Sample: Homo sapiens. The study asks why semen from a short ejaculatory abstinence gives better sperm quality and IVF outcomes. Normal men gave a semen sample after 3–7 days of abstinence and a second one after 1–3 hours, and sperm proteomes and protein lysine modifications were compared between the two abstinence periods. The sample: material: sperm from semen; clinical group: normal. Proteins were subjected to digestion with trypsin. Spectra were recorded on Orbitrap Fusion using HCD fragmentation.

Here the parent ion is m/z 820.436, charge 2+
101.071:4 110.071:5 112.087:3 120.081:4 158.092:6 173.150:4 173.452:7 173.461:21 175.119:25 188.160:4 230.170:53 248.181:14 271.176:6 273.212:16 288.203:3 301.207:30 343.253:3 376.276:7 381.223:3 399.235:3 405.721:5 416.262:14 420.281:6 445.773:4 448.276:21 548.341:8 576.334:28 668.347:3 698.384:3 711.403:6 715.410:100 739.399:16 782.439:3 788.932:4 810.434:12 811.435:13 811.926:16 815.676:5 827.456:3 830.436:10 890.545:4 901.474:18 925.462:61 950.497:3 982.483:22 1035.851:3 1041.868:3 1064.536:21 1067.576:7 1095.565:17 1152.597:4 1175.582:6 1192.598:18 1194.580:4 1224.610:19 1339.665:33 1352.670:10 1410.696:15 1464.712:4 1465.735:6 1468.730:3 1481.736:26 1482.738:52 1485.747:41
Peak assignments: y1 +R 175.119; y2 +L 288.203; y3 +Q 416.262; y6 +GLE 715.410; y7 +D 830.436; y8 +A 901.474; y9 +Y 1064.536; y10 +Q 1192.598; y11 +F 1339.665; b1 +(+229.16)-A 301.207; b2 +F 448.276; b3 +Q 576.334; b4 +Y 739.399; b5 +A 810.434; b6 +D 925.462; b7 +G 982.483; b8 +L 1095.565; b9 +E 1224.610; b10 +Q 1352.670; y1-NH3 158.092; y2-NH3 271.176; y3-NH3 399.235; y6-NH3 698.384; a1 273.212; a2 420.281; a3 548.341; a4 711.403; a5 782.439; a8 1067.576; prec-H2O 2+ 811.435; prec-NH3 2+ 811.926; immonium Q 101.071; immonium R-NH3 112.087; immonium F 120.081; whole tag 230.170
Proposed peptide: (+229.16)-AFQYADGLEQLR [0.99]
Chemical formula: C71[13C]4H115N18[15N]O22 | Monoisotopic mass: 1638.8569 Da | Bond coverage: 11 of 11 | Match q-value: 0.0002 | Protein match: Deoxyhypusine hydroxylase (DOHH, Q9BU89) | Organism: Homo sapiens | Precursor neutral mass: 1638.857 Da